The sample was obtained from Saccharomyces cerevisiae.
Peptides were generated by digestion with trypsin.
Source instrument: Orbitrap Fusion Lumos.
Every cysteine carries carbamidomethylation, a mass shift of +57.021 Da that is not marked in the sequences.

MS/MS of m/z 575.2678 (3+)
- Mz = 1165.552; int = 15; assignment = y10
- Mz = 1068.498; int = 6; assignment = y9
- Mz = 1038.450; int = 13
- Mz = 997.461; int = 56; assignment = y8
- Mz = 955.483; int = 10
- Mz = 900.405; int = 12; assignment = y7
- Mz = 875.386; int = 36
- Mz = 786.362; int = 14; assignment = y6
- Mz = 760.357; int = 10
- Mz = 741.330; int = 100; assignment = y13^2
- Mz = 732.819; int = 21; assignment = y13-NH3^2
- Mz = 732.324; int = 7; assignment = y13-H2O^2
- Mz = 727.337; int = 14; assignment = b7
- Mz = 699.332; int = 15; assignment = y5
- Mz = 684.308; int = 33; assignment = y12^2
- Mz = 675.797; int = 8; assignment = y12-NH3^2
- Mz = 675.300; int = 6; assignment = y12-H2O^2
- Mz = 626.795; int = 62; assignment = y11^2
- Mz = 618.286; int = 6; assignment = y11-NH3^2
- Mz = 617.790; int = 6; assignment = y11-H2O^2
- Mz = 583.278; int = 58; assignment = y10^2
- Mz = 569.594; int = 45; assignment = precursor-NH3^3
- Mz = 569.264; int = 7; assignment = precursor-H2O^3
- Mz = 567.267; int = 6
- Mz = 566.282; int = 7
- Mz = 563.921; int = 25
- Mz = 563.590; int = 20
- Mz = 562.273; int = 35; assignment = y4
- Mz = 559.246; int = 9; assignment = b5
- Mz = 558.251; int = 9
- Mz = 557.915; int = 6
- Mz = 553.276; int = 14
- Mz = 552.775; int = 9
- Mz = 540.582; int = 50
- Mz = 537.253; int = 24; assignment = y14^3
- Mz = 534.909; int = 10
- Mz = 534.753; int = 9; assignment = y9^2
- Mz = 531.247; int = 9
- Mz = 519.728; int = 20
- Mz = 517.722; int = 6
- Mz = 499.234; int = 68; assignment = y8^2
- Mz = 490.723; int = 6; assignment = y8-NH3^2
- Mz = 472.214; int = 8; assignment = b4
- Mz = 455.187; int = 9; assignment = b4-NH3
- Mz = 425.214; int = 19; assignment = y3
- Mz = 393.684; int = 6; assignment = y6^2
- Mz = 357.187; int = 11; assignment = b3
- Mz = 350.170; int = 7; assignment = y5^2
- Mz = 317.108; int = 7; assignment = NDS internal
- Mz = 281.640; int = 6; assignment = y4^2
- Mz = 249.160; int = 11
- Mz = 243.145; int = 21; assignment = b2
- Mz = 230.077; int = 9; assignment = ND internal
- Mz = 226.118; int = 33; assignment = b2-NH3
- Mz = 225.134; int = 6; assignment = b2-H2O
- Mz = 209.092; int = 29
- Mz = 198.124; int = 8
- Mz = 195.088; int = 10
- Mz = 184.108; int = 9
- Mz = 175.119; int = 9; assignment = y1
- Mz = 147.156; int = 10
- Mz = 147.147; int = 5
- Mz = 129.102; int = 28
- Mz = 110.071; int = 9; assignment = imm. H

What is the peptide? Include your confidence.
NKNDSPAPNSHHSYR (0.99)